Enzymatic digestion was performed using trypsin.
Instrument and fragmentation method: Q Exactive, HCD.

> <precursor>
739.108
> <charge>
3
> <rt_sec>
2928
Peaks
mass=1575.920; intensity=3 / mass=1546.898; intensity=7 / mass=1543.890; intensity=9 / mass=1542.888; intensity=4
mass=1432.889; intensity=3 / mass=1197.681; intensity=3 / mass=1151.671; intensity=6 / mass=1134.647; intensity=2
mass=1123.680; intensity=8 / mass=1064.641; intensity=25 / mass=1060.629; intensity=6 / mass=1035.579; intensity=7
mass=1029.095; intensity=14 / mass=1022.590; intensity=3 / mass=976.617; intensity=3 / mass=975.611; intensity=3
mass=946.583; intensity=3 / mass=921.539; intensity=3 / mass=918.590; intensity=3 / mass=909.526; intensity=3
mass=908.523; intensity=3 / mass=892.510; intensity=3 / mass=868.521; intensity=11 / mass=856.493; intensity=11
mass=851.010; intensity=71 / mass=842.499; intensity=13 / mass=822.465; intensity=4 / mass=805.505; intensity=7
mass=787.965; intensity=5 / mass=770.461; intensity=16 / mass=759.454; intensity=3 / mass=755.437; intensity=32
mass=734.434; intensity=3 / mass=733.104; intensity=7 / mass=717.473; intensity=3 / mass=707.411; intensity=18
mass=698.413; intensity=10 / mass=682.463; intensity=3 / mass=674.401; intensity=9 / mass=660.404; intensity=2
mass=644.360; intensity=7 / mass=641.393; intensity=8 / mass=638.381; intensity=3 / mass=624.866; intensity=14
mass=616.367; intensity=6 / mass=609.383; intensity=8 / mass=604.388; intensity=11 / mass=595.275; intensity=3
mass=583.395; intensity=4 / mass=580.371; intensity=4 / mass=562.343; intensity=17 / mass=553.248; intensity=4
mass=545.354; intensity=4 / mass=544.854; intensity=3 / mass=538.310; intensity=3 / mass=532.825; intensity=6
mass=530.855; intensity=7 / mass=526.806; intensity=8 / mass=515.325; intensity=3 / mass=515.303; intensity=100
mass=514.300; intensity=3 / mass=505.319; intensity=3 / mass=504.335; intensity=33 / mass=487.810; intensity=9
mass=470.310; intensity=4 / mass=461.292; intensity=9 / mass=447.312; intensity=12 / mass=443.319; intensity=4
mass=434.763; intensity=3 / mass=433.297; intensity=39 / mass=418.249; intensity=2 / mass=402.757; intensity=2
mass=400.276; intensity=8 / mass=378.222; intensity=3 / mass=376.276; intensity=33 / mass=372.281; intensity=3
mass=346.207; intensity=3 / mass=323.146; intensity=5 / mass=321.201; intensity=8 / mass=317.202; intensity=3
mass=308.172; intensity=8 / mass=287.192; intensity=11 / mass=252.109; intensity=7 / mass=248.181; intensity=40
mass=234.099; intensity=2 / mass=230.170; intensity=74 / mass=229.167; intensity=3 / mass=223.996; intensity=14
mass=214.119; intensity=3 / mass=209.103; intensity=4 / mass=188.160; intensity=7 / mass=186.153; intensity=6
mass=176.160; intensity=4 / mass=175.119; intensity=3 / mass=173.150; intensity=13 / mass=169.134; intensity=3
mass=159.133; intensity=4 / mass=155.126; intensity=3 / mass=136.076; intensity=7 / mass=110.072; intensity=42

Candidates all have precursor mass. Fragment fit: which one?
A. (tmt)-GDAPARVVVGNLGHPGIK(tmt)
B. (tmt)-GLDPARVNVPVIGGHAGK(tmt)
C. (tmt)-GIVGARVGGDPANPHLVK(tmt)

Best fit: B

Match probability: 99%
Peak assignments: 376.276 y1 | 433.297 y2 | 504.335 y3 | 641.393 y4 | 321.201 y4++ | 698.413 y5 | 755.437 y6 | 378.222 y6++ | 868.521 y7 | 434.763 y7++ | 1064.641 y9 | 532.825 y9++ | 851.010 y15++ | 908.523 y16++ | 287.192 b1 | 400.276 b2 | 515.303 b3 | 526.806 b8++ | 1151.671 b9 | 624.866 b10++ | 674.401 b11++ | 759.454 b13++ | 787.965 b14++ | 856.493 b15++ | 842.499 y15-NH3++ | 822.465 b6-NH3 | 921.539 b7-NH3 | 1035.579 b8-NH3 | 1134.647 b9-NH3 | 372.281 a2 | 1123.680 a9 | 733.104 precursor-H2O+++ | 209.103 internal HA | 214.119 internal VN | 252.109 internal GGH | 323.146 internal GGHA | 538.310 internal PARVN | 110.072 immonium H | 230.170 intact tag